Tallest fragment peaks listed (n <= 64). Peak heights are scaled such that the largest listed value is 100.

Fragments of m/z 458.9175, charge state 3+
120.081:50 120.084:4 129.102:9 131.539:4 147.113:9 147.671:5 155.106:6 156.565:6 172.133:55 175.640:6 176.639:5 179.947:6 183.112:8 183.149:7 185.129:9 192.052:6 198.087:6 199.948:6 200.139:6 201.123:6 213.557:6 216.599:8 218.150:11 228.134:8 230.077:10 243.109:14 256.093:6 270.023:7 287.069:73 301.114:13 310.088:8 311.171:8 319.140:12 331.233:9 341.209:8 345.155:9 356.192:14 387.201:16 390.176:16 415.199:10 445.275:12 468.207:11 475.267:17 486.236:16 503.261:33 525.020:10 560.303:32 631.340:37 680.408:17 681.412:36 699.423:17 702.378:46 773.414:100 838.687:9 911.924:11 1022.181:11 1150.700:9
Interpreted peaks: 147.113 -> y1 +K, 218.150 -> y2 +A, 331.233 -> y3 +L, 445.275 -> y4 +N, 560.303 -> y5 +D, 631.340 -> y6 +A, 702.378 -> y7 +A, 773.414 -> y8 +A, 185.129 -> b2 +LA, 356.192 -> b4 +GN, 503.261 -> b5 +F, 129.102 -> y1-H2O, 200.139 -> y2-H2O, 201.123 -> y2-NH3, 486.236 -> b5-NH3, 475.267 -> a5, 228.134 -> internal-NL, 230.077 -> internal-DN, 243.109 -> internal-AGN, 301.114 -> internal-ADN, 319.140 -> internal-GNF, 390.176 -> internal-AGNF, 120.081 -> Imm-F
Putative peptide: LAGNFVAAADNLAK 99%
Mods: none | Elemental formula: C61H99N17O19 | Calculated mass: 1373.7303 Da | Backbone bonds with an ion: 11 of 13 | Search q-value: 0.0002 | Species: Candidatus Thiodictyon | Order not fixed by the main ion series: L1-A2, G3-N4

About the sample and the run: Sample origin: Candidatus Thiodictyon syntrophicum str. Cad16. Conditions of this sample: strain: Cad16T; genome: GCA_002813775.1; material: cells from in situ dialysis bag culture; medium: autotrophic Pfennig's medium II; setting: Lake Cadagno chemocline, in situ. The protease used was trypsin. Measured on Q Exactive (HCD).